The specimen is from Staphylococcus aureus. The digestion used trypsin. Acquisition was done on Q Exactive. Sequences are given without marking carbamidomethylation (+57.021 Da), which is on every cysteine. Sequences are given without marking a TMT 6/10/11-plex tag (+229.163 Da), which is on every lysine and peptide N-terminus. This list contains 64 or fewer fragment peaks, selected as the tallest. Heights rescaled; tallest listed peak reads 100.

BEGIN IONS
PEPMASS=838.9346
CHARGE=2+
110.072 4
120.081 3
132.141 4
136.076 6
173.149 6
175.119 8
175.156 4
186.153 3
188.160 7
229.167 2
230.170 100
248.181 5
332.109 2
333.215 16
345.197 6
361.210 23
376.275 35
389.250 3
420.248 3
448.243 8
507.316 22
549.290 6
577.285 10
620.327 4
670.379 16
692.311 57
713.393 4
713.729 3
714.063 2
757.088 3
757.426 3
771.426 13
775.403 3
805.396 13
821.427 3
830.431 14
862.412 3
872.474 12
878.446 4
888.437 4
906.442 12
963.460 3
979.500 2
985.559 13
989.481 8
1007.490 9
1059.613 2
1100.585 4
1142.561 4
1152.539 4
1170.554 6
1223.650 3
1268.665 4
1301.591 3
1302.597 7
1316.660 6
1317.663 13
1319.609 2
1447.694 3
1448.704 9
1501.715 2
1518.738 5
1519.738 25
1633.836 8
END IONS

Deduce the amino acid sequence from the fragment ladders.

The precursor ion (m/z 838.9346, charge 2+) has a neutral mass of 1675.855 Da.

y ions, from the C-terminus, starting at water plus a proton (19.018):
y1 376.275: +357.257 = K(+229.16)
y2 507.316: +131.041 = M
y3 670.379: +163.063 = Y
y4 771.426: +101.047 = T
y5 872.474: +101.048 = T
y6 985.559: +113.085 = L/I
y7 1100.585: +115.026 = D
y9 1316.660: +216.075 = a gap that may be D + T, or E + S (this step gives no order)
Taking the last y ion from MH+ leaves 360.20 = M with the terminal +229.16

b ladder (N-terminus first), start = proton (1.007):
b1 361.210: +360.203 = M with the terminal +229.16
b2 448.243: +87.033 = S
b3 577.285: +129.042 = E
b4 692.311: +115.026 = D
b5 805.396: +113.085 = L/I
b6 906.442: +101.046 = T
b7 1007.490: +101.048 = T
b8 1170.554: +163.064 = Y
b9 1301.591: +131.037 = M
How far from the last b ion to MH+ minus water? 357.26 = K(+229.16)

The peptide comes out as MSEDLTTYMK, calculated mass 1675.857 Da. The steps do not tell L from I, so the letters chosen there are not shown by the ladders.

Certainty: 0.99
Matched peaks:
230.170 intact tag
692.311 b4
376.275 y1
361.210 b1
507.316 y2
333.215 a1
670.379 y3
771.426 y4
985.559 y6
805.396 b5
872.474 y5
906.442 b6
577.285 b3
1007.490 b7
448.243 b2
989.481 b7-H2O
1316.660 y9
136.076 imm Y
549.290 a3
1170.554 b8
1100.585 y7
1152.539 b8-H2O
888.437 b6-H2O
1142.561 a8
878.446 a6
1301.591 b9
420.248 a2
332.109 int(SED)
979.500 a7